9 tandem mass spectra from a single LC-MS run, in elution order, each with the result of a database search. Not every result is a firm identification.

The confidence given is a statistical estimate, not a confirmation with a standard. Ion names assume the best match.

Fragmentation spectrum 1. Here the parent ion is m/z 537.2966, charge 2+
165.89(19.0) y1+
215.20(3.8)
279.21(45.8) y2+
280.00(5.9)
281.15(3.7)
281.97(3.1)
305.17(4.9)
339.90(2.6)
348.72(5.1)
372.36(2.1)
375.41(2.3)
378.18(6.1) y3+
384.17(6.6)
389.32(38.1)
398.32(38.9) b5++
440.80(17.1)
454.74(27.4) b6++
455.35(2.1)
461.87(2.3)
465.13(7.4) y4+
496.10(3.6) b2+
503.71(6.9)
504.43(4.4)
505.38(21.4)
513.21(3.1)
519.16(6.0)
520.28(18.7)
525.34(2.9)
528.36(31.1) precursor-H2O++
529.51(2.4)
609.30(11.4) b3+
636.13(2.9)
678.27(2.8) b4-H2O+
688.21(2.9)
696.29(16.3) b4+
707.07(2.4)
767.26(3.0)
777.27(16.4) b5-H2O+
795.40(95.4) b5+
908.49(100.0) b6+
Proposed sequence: [TMT6plex]-HELSVIM[Oxidation] [low, 50%]; else [TMT6plex]-HELSVLM[Oxidation] [low, 50%]
Mass alone cannot separate the I and L versions.

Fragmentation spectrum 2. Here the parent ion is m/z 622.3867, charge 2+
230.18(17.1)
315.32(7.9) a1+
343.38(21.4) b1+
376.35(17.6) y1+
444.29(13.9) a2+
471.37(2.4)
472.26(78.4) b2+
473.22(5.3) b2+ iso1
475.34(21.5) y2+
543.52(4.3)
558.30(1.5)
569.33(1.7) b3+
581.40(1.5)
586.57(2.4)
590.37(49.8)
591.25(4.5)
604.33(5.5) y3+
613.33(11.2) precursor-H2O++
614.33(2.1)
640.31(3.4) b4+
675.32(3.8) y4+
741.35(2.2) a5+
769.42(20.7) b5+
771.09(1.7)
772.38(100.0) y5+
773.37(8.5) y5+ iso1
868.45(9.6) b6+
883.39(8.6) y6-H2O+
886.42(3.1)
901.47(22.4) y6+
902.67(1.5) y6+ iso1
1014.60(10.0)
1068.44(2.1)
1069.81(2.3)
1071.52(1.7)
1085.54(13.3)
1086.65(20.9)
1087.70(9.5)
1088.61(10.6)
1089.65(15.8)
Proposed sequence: [TMT6plex]-LEPAEVK[TMT6plex] [high, 99%]
Mods: a TMT 6/10/11-plex tag on the N-terminus and a TMT 6/10/11-plex tag on K7 | Explained intensity: 67% | Bonds covered: 6 of 6

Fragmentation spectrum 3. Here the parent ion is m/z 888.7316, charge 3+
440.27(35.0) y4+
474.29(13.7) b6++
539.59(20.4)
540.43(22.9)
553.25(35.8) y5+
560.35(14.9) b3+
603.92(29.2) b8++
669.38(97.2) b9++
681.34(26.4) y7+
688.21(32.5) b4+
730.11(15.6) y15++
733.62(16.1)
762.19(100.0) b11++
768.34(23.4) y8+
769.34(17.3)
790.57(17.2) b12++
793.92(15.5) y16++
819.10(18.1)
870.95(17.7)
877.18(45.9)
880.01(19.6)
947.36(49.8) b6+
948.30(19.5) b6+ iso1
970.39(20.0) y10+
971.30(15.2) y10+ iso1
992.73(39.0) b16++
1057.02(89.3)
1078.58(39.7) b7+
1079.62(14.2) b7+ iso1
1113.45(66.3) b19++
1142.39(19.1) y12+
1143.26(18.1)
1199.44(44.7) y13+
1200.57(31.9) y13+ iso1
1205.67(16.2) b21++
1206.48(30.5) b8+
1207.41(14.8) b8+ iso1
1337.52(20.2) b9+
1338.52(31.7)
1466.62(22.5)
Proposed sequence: [TMT6plex]-MQAQMQMQMQGGDSDSGALGQHV [high, 99%]
Mods: a TMT 6/10/11-plex tag on the N-terminus | Explained intensity: 73% | Bonds covered: 15 of 22

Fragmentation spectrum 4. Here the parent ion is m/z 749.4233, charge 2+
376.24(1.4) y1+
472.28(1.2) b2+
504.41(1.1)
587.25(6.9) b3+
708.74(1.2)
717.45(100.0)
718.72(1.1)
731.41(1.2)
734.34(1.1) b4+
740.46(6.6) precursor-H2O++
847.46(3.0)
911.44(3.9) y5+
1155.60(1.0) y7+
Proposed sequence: [TMT6plex]-LEDFM[Oxidation]IQK[TMT6plex] [fairly high, 90%]
Mods: a TMT 6/10/11-plex tag on the N-terminus, oxidation on M5 and a TMT 6/10/11-plex tag on K8 | Explained intensity: 17% | Bonds covered: 5 of 7

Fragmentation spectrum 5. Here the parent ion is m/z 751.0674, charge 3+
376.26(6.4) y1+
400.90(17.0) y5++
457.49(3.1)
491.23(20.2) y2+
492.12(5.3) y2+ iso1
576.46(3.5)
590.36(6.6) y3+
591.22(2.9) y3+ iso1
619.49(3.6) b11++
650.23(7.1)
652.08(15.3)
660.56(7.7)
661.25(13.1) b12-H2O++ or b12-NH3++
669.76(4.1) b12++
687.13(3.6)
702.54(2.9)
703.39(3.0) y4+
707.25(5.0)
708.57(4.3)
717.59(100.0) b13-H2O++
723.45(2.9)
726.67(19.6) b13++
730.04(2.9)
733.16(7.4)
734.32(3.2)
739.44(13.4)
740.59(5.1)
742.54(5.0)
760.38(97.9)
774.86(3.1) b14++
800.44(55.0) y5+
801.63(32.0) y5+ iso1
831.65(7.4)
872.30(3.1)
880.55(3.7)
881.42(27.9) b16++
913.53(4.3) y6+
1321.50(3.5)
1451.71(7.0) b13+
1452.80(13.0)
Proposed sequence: [TMT6plex]-GTPSSGGFDDSTLPLVDK[TMT6plex] [fairly high, 90%]
Mods: a TMT 6/10/11-plex tag on the N-terminus and a TMT 6/10/11-plex tag on K18 | Explained intensity: 60% | Bonds covered: 7 of 17

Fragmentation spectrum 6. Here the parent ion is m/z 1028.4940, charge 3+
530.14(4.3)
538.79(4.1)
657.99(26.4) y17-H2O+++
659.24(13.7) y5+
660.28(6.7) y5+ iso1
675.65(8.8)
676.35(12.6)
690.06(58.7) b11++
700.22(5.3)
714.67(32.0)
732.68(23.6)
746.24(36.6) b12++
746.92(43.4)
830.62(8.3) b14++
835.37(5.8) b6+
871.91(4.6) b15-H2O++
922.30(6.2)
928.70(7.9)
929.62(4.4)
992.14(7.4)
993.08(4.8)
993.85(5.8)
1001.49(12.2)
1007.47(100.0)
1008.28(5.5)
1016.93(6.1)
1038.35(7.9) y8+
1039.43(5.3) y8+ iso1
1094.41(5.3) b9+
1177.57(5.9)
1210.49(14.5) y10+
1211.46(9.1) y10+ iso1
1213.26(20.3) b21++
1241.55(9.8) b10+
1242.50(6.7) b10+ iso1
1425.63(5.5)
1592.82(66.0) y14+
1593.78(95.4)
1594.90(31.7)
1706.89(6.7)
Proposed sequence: [TMT6plex]-AFTSQASATM[Oxidation]HLPATIGDYTDFYSSR [fairly high, 90%]
Mods: a TMT 6/10/11-plex tag on the N-terminus and oxidation on M10 | Explained intensity: 41% | Bonds covered: 9 of 25

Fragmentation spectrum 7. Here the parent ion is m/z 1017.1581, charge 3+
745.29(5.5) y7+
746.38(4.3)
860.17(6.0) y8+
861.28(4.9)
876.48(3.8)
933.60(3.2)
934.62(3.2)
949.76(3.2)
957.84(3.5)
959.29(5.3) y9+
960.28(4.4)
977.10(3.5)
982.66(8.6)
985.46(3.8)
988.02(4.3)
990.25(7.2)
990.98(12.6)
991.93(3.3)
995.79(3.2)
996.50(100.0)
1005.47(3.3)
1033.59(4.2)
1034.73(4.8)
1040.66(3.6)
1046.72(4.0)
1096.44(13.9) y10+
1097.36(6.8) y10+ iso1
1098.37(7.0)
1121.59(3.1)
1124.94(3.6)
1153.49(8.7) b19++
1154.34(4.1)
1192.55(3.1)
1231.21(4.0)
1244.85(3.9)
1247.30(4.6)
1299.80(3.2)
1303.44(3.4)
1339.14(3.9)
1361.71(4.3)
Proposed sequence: [TMT6plex]-VSM[Oxidation]PIC[Carbamidomethyl]VGATAMQC[Carbamidomethyl]MAHVDGELATVR [low, 40%]; else [TMT6plex]-VSMPIC[Carbamidomethyl]VGATAM[Oxidation]QC[Carbamidomethyl]MAHVDGELATVR [very low, 15%]
Localization is not certain.

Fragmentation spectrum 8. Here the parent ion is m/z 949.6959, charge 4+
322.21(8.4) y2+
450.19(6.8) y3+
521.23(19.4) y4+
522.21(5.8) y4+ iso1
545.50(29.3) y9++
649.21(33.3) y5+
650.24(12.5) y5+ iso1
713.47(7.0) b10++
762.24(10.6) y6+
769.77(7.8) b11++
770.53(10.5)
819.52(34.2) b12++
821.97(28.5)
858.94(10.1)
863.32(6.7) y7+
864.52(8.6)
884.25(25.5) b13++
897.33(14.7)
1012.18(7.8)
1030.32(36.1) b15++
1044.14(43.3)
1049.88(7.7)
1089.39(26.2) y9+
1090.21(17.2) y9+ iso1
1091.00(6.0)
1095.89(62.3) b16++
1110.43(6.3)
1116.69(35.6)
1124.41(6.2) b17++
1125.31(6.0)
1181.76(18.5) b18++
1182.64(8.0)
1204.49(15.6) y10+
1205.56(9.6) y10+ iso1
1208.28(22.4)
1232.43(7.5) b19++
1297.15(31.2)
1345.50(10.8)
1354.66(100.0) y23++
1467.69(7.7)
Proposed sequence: [TMT6plex]-MMLPPEC[Carbamidomethyl]SHLLVEEYMGDTEDPETLQAQFR [high, 99%]
Mods: a TMT 6/10/11-plex tag on the N-terminus and carbamidomethylation on C7 | Explained intensity: 66% | Bonds covered: 18 of 29

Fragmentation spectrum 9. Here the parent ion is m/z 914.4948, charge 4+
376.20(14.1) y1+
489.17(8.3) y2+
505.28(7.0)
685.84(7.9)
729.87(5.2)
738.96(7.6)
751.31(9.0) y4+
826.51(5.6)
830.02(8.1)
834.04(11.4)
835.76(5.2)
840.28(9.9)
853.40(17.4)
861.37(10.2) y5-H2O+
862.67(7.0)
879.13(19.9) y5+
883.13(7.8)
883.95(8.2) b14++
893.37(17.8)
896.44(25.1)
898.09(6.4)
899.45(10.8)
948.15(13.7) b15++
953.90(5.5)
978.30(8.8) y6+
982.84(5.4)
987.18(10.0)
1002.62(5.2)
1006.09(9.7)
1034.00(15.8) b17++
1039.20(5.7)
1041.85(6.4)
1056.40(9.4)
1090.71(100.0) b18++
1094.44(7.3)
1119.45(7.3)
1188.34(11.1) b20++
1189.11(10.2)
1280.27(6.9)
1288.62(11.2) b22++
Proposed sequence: [TMT6plex]-LESEETIVLEAHDAQGDIPVTVTVQDFLK[TMT6plex] [fairly high, 90%]
Mods: a TMT 6/10/11-plex tag on the N-terminus and a TMT 6/10/11-plex tag on K29 | Explained intensity: 48% | Bonds covered: 11 of 28

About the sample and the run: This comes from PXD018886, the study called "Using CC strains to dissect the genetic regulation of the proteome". The sample material stems from Mus musculus. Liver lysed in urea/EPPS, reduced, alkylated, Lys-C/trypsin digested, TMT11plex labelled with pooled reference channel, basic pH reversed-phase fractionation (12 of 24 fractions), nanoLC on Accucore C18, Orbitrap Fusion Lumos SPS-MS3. Recorded for this sample: material: liver; strain: Collaborative Cross inbred strains (mixed); mixed: 10 Collaborative Cross mice of both sexes plus pooled reference channel. Proteolysis: trypsin. Recorded with CID fragmentation (instrument: Orbitrap Fusion Lumos). Low-resolution MS/MS; allow 0.5 m/z on fragment masses.